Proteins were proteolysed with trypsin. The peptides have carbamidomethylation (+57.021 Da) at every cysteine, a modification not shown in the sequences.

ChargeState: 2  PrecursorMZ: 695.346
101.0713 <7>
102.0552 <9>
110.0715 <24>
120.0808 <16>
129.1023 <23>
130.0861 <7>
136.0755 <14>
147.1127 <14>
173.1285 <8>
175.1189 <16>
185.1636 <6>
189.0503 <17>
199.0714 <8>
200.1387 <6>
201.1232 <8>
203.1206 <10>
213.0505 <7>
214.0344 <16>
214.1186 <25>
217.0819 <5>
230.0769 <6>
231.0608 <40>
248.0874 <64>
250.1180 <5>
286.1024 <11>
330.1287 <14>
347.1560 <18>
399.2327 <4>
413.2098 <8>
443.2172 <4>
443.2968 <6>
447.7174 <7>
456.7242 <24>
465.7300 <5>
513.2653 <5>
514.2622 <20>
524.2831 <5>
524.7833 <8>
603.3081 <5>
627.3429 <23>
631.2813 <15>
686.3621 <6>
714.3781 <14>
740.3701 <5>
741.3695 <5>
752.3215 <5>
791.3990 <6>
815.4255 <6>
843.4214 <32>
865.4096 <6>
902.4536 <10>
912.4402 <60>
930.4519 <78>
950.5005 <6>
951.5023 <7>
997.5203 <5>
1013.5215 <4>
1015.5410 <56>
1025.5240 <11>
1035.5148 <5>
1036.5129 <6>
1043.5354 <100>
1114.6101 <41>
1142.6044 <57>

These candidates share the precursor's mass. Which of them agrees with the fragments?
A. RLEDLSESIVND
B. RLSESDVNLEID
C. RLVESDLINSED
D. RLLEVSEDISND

A, which is RLEDLSESIVND.

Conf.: confident, 99%
Assigned peaks:
Imm-E 102.0552
internal-LS-CO 173.1285
internal-SE-H2O 199.0714
internal-LS 201.1232
internal-VN 214.1186
internal-SE 217.0819
y2-H2O 230.0769
y2-NH3 231.0608
y2 248.0874
y3-NH3 330.1287
y3 347.1560
b3 399.2327
b7-H2O++ 413.2098
y4-NH3 443.2172
b8-H2O++ 456.7242
b8++ 465.7300
b9-H2O++ 513.2653
b4 514.2622
b5 627.3429
b6 714.3781
a7 815.4255
b7 843.4214
a8 902.4536
b8-H2O 912.4402
b8 930.4519
a9 1015.5410
b9-H2O 1025.5240
b9 1043.5354
a10 1114.6101
b10 1142.6044